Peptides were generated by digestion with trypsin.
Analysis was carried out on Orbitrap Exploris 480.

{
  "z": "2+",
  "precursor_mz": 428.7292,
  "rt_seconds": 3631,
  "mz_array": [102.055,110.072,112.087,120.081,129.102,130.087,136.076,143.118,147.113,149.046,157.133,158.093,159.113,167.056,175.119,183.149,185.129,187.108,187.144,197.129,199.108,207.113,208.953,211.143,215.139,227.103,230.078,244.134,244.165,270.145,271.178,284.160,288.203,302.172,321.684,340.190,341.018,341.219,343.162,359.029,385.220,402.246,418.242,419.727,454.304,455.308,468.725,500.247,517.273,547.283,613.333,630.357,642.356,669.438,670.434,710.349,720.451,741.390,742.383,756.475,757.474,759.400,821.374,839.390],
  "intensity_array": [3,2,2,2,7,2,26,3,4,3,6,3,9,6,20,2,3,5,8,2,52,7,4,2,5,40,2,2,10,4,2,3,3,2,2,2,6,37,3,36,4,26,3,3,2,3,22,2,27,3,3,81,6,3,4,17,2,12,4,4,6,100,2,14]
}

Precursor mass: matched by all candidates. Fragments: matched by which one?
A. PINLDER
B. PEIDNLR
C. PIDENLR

PEIDNLR, option B.

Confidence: 99%
Assigned peaks: imm E at 102.055, imm R-NH3 at 112.087, y1-NH3 at 158.093, y1 at 175.119, a2 at 199.108, b2 at 227.103, internal DN at 230.078, y2-NH3 at 271.178, y2 at 288.203, b3 at 340.190, internal IDN at 343.162, y3-NH3 at 385.220, y3 at 402.246, p-H2O++ at 419.727, y4-NH3 at 500.247, y4 at 517.273, y5-NH3 at 613.333, y5 at 630.357, y6-H2O at 741.390, y6 at 759.400